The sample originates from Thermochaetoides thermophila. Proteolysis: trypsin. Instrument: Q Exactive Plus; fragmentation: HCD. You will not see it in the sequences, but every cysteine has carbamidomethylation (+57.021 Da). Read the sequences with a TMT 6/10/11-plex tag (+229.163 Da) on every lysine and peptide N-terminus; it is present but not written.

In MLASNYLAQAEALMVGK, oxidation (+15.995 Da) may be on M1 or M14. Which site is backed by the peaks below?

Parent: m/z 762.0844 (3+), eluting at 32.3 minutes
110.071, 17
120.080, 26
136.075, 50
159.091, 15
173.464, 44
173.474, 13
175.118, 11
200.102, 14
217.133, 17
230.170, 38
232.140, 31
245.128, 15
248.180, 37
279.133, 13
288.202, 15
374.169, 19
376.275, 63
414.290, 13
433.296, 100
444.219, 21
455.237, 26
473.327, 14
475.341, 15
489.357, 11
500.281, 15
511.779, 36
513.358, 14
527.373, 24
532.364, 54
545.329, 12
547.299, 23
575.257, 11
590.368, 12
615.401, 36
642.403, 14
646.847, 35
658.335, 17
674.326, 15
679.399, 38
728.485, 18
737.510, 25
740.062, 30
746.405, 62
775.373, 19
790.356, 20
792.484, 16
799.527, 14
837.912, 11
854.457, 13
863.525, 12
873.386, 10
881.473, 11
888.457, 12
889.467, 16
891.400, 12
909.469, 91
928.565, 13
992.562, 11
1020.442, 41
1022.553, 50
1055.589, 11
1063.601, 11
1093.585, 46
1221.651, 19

Site assignment: M14 (MLASNYLAQAEALM[Oxidation]VGK). b5 at 746.405, b6 at 909.469 and b7 at 1022.553 will fit M14 but will not fit M1.

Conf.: confident
Peak assignments:
  376.28 y1
  433.30 y2
  532.36 y3
  679.40 y4
  792.48 y5
  863.53 y6
  992.56 y7
  1063.60 y8
  545.33 b3
  746.41 b5
  909.47 b6
  1022.55 b7
  1093.59 b8
  1221.65 b9
  615.40 y4-CH4SO
  728.49 y5-CH4SO
  799.53 y6-CH4SO
  928.57 y7-CH4SO
  881.47 a6
  200.10 internal-AQ
  136.08 imm. Y
  230.17 tag ion
Another precursor seems to contribute: SDGWDTEPFELTVMPDGR/3 at m/z 761.03, with y1 175.12, y2 232.14, y4 444.22, y5 575.26, y6 674.33, y7 775.37, b5 790.36, y8 888.46, b6 891.40, b7 1020.44